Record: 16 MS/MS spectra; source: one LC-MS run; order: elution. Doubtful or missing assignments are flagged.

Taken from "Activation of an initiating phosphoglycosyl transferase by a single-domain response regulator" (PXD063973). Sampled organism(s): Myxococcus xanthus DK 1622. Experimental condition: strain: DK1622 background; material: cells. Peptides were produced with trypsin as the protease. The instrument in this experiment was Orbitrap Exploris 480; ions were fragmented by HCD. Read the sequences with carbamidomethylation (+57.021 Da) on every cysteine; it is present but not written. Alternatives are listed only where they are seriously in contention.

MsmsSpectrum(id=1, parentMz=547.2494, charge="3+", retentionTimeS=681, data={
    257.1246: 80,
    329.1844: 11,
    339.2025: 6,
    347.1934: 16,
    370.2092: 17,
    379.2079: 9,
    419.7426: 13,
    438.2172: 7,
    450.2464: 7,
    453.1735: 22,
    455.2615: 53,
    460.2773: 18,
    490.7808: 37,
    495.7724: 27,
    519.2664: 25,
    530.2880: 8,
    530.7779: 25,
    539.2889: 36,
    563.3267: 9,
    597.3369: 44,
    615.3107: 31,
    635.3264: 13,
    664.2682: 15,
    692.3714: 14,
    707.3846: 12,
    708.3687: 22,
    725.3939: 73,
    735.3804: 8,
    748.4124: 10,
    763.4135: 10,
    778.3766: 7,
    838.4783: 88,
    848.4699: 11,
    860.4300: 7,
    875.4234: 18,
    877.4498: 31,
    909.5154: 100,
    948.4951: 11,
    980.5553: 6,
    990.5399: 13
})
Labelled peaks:
* 615.3107 = y6
* 778.3766 = y7
* 875.4234 = y8
* 438.2172 = y8 2+
* 453.1735 = b4
* 664.2682 = b6
Call: HAEDPNTPYPNAADK
Conf.: probable, 90%
Alternative assignments: none close
Formula: C70H102N20O26 | Protein's organism: Myxococcus xanthus | Order not fixed by the main ion series: H1-D4, P5-N6, P10-K15
Probably mixed in: NAAIQHIEAK (2+, m/z 547.80): b3 257.1246, y3 347.1934, b4 370.2092, y4 460.2773, y5 597.3369, b6 635.3264, y6 725.3939, b7 748.4124, y7 838.4783, b8 877.4498, y8 909.5154, b9 948.4951, y9 980.5553

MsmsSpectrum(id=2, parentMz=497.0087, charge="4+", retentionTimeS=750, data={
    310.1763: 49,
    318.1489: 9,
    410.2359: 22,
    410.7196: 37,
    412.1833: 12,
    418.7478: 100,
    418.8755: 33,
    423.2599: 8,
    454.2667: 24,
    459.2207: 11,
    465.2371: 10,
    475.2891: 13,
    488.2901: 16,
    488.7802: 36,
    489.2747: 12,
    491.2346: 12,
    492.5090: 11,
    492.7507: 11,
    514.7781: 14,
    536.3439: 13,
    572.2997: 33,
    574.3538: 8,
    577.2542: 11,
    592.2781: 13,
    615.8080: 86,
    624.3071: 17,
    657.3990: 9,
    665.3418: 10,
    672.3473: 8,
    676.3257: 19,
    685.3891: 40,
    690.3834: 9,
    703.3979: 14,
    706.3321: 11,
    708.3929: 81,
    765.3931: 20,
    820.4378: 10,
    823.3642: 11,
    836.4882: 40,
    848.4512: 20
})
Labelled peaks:
* 475.2891 = y4
* 574.3538 = y5
* 703.3979 = y6
* 592.2781 = b10 2+
* 706.3321 = b12 2+
* 685.3891 = y6-H2O
* 492.5090 = p-H2O 4+
* 492.7507 = p-NH3 4+
Call: HRGVVCEKCGVEVIQSK
Conf.: probable, 90%
Alternative assignments: none close
Formula: C82H141N27O26S2 | Protein's organism: Myxococcus xanthus | Order not fixed by the main ion series: H1-G10, I14-K17

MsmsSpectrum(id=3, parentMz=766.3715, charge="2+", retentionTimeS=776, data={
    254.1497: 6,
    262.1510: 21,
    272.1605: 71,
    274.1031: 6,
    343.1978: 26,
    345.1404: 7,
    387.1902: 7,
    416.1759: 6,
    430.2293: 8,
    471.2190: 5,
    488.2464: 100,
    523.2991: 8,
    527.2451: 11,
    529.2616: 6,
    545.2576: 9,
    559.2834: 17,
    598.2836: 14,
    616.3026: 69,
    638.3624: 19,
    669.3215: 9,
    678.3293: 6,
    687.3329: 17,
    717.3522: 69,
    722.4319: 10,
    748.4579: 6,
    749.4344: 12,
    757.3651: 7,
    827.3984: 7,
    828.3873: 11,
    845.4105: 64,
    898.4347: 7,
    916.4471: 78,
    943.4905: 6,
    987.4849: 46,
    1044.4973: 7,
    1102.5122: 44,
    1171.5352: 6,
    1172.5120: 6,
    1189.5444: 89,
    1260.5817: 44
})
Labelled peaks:
* 262.1510 = y2
* 488.2464 = y4
* 559.2834 = y5
* 717.3522 = y7
* 845.4105 = y8
* 987.4849 = y10
* 1102.5122 = y11
* 1189.5444 = y12
* 1260.5817 = y13
* 272.1605 = b3
* 343.1978 = b4
* 430.2293 = b5
* 545.2576 = b6
* 687.3329 = b8
* 1044.4973 = b12
* 471.2190 = y4-NH3
* 827.3984 = y8-H2O
* 828.3873 = y8-NH3
* 1171.5352 = y12-H2O
* 1172.5120 = y12-NH3
* 678.3293 = y14-H2O 2+
* 254.1497 = b3-H2O
* 527.2451 = b6-H2O
* 598.2836 = b7-H2O
* 669.3215 = b8-H2O
* 898.4347 = b10-H2O
* 757.3651 = p-H2O 2+
* 274.1031 = int ASD
* 345.1404 = int ASDA
* 387.1902 = int LASD
Call: SALASDAAQTGAPESR
Conf.: secure, 99%
Alternative assignments: none close
Formula: C61H102N20O26 | Protein's organism: Myxococcus xanthus | Order not fixed by the main ion series: S1-L3, T10-G11, P13-E14, S15-R16

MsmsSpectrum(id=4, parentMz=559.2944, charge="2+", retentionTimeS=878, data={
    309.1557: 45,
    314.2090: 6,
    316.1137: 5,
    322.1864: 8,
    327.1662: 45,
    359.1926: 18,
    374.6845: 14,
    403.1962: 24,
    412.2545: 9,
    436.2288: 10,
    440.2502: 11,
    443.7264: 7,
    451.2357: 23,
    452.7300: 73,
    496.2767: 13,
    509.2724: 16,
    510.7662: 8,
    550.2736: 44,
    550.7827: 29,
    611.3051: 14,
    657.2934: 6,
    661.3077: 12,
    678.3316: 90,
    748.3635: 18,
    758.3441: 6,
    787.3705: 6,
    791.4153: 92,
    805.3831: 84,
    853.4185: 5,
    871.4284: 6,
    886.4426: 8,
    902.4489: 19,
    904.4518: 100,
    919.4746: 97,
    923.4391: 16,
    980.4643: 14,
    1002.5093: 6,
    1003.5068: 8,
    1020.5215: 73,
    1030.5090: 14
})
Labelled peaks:
* 322.1864 = y2
* 436.2288 = y3
* 550.2736 = y4
* 678.3316 = y5
* 791.4153 = y6
* 919.4746 = y7
* 1020.5215 = y8
* 510.7662 = y8 2+
* 327.1662 = b3
* 440.2502 = b4
* 661.3077 = y5-NH3
* 902.4489 = y7-NH3
* 1002.5093 = y8-H2O
* 309.1557 = b3-H2O
* 412.2545 = a4
* 550.7827 = p-NH3 2+
Call: PTQIQNNFR
Conf.: probable, 90%
Alternative assignments: none close
Formula: C48H76N16O15 | Protein's organism: Myxococcus xanthus | Order not fixed by the main ion series: F8-R9

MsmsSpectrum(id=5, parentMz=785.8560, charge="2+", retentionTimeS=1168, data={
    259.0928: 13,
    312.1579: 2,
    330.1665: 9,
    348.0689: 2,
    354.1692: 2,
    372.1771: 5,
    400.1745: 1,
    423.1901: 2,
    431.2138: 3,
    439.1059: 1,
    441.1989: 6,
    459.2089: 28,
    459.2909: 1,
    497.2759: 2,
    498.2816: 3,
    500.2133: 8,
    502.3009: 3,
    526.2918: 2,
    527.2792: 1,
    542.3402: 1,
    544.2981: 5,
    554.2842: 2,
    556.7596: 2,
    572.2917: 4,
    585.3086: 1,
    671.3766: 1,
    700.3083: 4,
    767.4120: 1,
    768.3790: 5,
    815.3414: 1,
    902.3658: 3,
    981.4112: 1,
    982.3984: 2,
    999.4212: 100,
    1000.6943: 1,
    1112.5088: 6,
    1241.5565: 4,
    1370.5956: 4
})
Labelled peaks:
* 700.3083 = y5
* 815.3414 = y6
* 902.3658 = y7
* 999.4212 = y8
* 500.2133 = y8 2+
* 1112.5088 = y9
* 556.7596 = y9 2+
* 1241.5565 = y10
* 1370.5956 = y11
* 330.1665 = b3
* 459.2089 = b4
* 572.2917 = b5
* 981.4112 = y8-H2O
* 982.3984 = y8-NH3
* 312.1579 = b3-H2O
* 441.1989 = b4-H2O
* 554.2842 = b5-H2O
* 431.2138 = a4
* 544.2981 = a5
* 259.0928 = int EE
* 354.1692 = int IEE-H2O
* 372.1771 = int IEE
Call: SIEEIPSDTTCYR
Conf.: secure, 99%
Alternative assignments: none close
Formula: C65H103N17O26S | Protein's organism: Myxococcus xanthus | Order not fixed by the main ion series: S1-I2, T9-R13

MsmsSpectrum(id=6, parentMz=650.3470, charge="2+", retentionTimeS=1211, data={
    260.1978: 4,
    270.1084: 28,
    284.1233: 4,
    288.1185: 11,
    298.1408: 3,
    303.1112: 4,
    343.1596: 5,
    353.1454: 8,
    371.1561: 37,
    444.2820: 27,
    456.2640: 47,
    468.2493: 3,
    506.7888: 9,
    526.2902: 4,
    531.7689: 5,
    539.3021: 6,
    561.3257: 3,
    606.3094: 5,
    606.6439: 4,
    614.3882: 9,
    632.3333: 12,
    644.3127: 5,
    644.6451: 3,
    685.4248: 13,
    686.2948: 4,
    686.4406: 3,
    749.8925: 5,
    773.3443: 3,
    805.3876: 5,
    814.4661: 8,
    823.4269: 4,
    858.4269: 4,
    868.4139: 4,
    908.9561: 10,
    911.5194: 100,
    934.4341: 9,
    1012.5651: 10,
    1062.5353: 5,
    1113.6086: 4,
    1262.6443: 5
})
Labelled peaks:
* 444.2820 = y4
* 614.3882 = y6
* 685.4248 = y7
* 814.4661 = y8
* 911.5194 = y9
* 456.2640 = y9 2+
* 1012.5651 = y10
* 506.7888 = y10 2+
* 1113.6086 = y11
* 288.1185 = b3
* 686.2948 = b7
* 270.1084 = b3-H2O
* 371.1561 = b4-H2O
* 298.1408 = int PEA
Call: DATTPEAGLPTVK
Conf.: probable, 90%
Alternative assignments: none close
Formula: C56H94N14O21 | Protein's organism: Myxococcus xanthus | Order not fixed by the main ion series: D1-A2, G8-L9, P10-K13
Probably mixed in: MGNFHVSIKEEDEATLK (3+, m/z 649.99): y2 260.1978, b3 303.1112, y5 561.3257, b7 773.3443, y8 934.4341, y9 1062.5353, y11 1262.6443

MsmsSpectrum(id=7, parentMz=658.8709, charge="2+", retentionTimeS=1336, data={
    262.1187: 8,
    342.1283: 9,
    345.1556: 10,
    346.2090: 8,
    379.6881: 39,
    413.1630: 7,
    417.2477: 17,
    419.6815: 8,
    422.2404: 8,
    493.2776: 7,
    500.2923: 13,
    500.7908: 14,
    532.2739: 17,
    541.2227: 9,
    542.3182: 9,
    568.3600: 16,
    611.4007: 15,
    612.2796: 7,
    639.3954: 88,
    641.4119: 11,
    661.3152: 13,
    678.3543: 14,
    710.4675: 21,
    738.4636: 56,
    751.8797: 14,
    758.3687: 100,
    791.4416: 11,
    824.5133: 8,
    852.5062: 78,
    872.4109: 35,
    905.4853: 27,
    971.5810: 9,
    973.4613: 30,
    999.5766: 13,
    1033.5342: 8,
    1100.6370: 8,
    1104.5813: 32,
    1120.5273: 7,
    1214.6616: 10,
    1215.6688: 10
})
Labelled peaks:
* 422.2404 = y3
* 493.2776 = y4
* 678.3543 = y6
* 791.4416 = y7
* 905.4853 = y8
* 1033.5342 = y9
* 1104.5813 = y10
Call: LVAQNLNAAFQK
Conf.: probable, 90%
Alternative assignments: none close
Formula: C59H97N17O17 | Protein's organism: Myxococcus xanthus | Order not fixed by the main ion series: L1-V2, N7-A8, F10-K12

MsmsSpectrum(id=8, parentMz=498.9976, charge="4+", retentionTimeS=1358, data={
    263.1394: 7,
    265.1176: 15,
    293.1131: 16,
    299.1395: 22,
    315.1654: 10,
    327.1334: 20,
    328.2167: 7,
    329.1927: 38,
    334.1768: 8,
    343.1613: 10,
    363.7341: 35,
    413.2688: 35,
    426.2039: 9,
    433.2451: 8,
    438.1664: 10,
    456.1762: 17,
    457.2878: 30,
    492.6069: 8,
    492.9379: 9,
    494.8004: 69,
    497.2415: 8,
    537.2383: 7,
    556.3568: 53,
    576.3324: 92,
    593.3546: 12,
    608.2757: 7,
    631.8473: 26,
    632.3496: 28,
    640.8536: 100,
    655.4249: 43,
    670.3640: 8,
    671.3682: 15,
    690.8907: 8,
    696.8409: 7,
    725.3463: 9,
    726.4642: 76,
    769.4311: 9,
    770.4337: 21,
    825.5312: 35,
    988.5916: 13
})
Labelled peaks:
* 696.8409 = y13 2+
* 725.3463 = y6-H2O
Call: VSELTAAVEAAHADHASWK
Conf.: uncertain, 60%
Alternative assignments: none close
Probably mixed in: GGVEYYVAVVKPGR (3+, m/z 498.61): y3 329.1927, b4 343.1613, y4 457.2878, y5 556.3568, y6 655.4249, y7 726.4642, y8 825.5312, y9 988.5916

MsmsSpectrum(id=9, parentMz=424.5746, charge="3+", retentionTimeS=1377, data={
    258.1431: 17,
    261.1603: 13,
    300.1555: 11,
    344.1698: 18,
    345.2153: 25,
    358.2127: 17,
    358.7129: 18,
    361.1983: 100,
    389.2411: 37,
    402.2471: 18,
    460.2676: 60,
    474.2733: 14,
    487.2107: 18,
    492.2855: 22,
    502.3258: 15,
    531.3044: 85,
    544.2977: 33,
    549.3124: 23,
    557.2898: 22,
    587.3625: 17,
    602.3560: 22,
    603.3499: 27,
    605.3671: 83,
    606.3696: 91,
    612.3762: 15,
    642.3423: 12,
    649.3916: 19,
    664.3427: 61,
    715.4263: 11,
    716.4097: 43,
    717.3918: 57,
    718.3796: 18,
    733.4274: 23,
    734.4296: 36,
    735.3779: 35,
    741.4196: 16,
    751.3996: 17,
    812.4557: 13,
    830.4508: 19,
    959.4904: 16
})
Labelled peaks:
* 361.1983 = y2
* 460.2676 = y3
* 531.3044 = y4
* 830.4508 = y7
* 959.4904 = y8
* 544.2977 = y9 2+
* 612.3762 = b6
* 741.4196 = b7
* 812.4557 = b8
* 549.3124 = b10 2+
* 344.1698 = y2-NH3
* 642.3423 = y5-H2O
* 300.1555 = int ELG
Call: ALKELGEAVWR
Conf.: secure, 99%
Alternative assignments: none close
Formula: C58H94N16O16 | Protein's organism: Myxococcus xanthus | Order not fixed by the main ion series: A1-L2, L5-G6

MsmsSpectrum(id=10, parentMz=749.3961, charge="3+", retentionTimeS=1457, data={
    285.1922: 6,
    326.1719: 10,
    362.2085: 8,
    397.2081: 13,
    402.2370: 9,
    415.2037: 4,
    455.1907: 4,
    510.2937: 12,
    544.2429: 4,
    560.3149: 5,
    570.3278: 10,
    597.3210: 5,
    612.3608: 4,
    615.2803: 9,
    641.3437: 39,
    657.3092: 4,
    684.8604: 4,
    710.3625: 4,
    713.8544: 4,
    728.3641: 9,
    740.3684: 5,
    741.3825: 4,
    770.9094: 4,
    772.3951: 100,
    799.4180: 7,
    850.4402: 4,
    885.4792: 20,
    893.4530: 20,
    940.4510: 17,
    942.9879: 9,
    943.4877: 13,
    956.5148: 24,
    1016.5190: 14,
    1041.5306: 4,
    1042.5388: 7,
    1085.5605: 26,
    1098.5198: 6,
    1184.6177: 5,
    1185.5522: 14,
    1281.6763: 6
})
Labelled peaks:
* 402.2370 = y4
* 570.3278 = y6
* 770.9094 = y15 2+
* 799.4180 = y16 2+
* 893.4530 = y18 2+
* 942.9879 = y19 2+
* 1016.5190 = y20 2+
* 362.2085 = b3
* 713.8544 = y14-NH3 2+
* 1041.5306 = b21-H2O 2+
* 943.4877 = y19 2+ M+1
Call: TLFVSTGPSRDDVSTLPAPGTK
Conf.: probable, 90%
Alternative assignments: none close
Formula: C98H160N26O34 | Protein's organism: Myxococcus xanthus | Order not fixed by the main ion series: T1-L2, S5-T6, P8-L16, P17-A18, P19-K22
Probably mixed in: MSPVEALPDASGAVR (2+, m/z 750.38): b4 415.2037, b5 544.2429, y6 560.3149, b6 615.2803, b7 728.3641, y8 772.3951, y9 885.4792, b9 940.4510, y10 956.5148, y11 1085.5605, b11 1098.5198

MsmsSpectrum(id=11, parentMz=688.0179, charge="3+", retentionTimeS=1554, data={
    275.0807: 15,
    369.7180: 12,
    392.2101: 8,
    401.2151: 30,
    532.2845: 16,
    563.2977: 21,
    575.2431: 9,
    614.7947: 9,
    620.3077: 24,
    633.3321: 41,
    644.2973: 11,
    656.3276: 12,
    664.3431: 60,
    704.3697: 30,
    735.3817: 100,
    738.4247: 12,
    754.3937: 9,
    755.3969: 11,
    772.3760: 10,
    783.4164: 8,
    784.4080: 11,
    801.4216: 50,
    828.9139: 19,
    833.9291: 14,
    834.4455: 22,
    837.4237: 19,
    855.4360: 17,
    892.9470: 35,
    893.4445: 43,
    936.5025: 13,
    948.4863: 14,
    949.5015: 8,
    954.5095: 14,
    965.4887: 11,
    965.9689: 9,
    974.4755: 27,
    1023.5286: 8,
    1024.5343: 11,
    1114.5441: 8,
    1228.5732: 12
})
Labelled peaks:
* 563.2977 = y5
* 664.3431 = y6
* 735.3817 = y7
* 834.4455 = y8
* 948.4863 = y9
* 754.3937 = b7
* 855.4360 = b8
* 954.5095 = b9
* 1114.5441 = b10
* 1228.5732 = b11
* 614.7947 = b11 2+
* 965.9689 = y18-H2O 2+
* 837.4237 = b8-H2O
* 936.5025 = b9-H2O
* 275.0807 = int CN
Call: LGMTHTLTVCNVATSAMVR
Conf.: probable, 90%
Alternative assignments: none close
Formula: C85H148N26O27S3 | Protein's organism: Myxococcus xanthus | Order not fixed by the main ion series: L1-L7, S15-R19
Probably mixed in: KKDDDTVQTFVHELQYPATTNAAR (4+, m/z 687.84): y5 532.2845, y6 633.3321, y7 704.3697, y8 801.4216

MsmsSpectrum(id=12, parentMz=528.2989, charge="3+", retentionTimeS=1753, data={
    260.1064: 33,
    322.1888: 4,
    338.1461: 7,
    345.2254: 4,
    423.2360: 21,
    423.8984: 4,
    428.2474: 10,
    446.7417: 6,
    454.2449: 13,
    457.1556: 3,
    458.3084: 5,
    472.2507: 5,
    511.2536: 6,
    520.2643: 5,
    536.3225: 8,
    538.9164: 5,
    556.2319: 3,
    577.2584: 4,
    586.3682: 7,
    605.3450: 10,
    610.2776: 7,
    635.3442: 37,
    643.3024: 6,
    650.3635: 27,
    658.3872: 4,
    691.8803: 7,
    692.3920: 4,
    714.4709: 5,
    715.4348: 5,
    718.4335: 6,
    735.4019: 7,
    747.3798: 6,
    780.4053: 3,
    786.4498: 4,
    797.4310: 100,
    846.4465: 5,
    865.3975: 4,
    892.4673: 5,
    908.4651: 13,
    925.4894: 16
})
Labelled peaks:
* 586.3682 = y6
* 635.3442 = y12 2+
* 423.8984 = y12 3+
* 691.8803 = y13 2+
* 735.4019 = y14 2+
Call: LSLPDDEVKGLLAGR
Conf.: probable, 90%
Alternative assignments: none close
Formula: C69H119N19O23 | Protein's organism: Myxococcus xanthus | Order not fixed by the main ion series: P4-K9, G10-R15
Probably mixed in: MQFNITFR (2+, m/z 528.77): b2 260.1064, y2 322.1888, y3 423.2360, y4 536.3225, y5 650.3635, y6 797.4310, y7 925.4894

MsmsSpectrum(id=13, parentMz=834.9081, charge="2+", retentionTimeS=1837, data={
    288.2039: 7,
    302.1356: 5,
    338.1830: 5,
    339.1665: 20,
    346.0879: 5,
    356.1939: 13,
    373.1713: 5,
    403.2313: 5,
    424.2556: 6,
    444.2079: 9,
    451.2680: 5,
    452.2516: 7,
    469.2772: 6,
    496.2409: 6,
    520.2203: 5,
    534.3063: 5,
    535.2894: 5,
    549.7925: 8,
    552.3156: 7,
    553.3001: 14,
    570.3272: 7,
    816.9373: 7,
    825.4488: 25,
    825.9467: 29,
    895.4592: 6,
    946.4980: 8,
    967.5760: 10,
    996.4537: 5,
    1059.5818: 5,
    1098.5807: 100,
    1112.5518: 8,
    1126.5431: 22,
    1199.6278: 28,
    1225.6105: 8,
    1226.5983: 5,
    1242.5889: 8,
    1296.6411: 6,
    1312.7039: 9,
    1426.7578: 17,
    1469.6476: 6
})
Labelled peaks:
* 895.4592 = y7
* 1126.5431 = y10
* 1225.6105 = y11
* 1296.6411 = y12
* 302.1356 = b3
* 373.1713 = b4
* 444.2079 = b5
Call: SDVAAVGSSPDFEFLK
Conf.: probable, 90%
Alternative assignments: none close
Formula: C75H113N17O26 | Protein's organism: Myxococcus xanthus | Order not fixed by the main ion series: S1-V3, G7-S9, P10-K16
Probably mixed in: QLNLTPEQLEVLDR (2+, m/z 834.45): b3 356.1939, y3 403.2313, b4 469.2772, b5 570.3272, y9 1098.5807, y10 1199.6278, y11 1312.7039, y12 1426.7578

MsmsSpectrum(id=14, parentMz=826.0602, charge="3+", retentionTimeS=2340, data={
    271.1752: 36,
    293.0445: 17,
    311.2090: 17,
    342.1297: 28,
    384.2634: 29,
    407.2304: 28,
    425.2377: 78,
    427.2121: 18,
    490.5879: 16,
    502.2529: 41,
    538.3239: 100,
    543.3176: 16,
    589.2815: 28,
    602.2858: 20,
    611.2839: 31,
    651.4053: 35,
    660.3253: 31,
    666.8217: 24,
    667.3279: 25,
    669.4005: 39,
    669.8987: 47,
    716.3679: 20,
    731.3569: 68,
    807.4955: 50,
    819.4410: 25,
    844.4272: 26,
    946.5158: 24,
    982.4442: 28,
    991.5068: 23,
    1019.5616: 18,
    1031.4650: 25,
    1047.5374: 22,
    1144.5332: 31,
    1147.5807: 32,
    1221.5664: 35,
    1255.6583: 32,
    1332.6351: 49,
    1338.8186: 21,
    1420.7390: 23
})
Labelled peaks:
* 502.2529 = y4
* 589.2815 = y5
* 660.3253 = y6
* 731.3569 = y7
* 844.4272 = y8
* 991.5068 = y9
* 1332.6351 = y12
* 666.8217 = y12 2+
* 1031.4650 = b9
* 1144.5332 = b10
* 342.1297 = int PDE
* 602.2858 = int PDEFL
* 667.3279 = y12 2+ M+1
Call: AMTPDSEIWLPDEFLAASPEEK
Conf.: probable, 90%
Alternative assignments: none close
Formula: C111H166N24O38S | Protein's organism: Myxococcus xanthus | Order not fixed by the main ion series: A1-W9, P11-E13, P19-K22

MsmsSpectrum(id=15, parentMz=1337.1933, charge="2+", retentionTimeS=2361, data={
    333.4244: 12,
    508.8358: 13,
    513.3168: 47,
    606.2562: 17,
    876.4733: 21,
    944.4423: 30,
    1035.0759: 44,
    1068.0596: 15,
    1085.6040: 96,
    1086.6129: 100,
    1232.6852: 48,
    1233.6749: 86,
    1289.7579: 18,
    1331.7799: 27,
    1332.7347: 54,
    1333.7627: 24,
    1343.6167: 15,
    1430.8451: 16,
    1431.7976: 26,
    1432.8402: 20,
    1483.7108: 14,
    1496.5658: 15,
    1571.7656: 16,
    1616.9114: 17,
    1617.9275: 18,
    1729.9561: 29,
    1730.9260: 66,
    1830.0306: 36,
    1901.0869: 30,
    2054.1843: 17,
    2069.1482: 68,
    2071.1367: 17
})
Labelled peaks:
* 513.3168 = y4
* 1085.6040 = y9
* 1232.6852 = y10
* 1331.7799 = y11
* 1430.8451 = y12
* 1729.9561 = y15
* 606.2562 = b6
* 944.4423 = b10
* 1571.7656 = b16-NH3
* 1086.6129 = y9 M+1
Call: AGQSDFPAAVNGQVVFPLSQFPQLR
Conf.: uncertain, 60%
Alternative assignments: none close

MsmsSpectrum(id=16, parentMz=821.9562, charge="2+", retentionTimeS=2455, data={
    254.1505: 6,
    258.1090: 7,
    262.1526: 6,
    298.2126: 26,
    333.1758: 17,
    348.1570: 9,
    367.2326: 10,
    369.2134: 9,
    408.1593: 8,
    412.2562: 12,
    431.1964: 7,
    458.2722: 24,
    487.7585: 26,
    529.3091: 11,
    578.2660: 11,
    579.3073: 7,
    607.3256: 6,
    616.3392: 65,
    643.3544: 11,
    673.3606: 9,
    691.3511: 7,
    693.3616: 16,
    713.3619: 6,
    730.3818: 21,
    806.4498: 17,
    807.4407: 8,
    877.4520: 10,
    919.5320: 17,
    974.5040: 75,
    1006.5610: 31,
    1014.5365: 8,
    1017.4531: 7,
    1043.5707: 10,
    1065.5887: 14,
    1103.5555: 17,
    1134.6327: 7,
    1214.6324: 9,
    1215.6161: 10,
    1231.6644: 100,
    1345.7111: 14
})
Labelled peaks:
* 333.1758 = y3
* 579.3073 = y5
* 693.3616 = y6
* 806.4498 = y7
* 919.5320 = y8
* 1006.5610 = y9
* 1134.6327 = y10
* 1231.6644 = y11
* 616.3392 = y11 2+
* 1345.7111 = y12
* 673.3606 = y12 2+
* 298.2126 = b3
* 412.2562 = b4
* 1214.6324 = y11-NH3
* 607.3256 = y11-H2O 2+
Call: ALLNPQSLLNFVDAK
Conf.: probable, 90%
Alternative assignments: none close
Formula: C75H123N19O22 | Protein's organism: Myxococcus xanthus | Order not fixed by the main ion series: A1-L3, F11-V12, D13-K15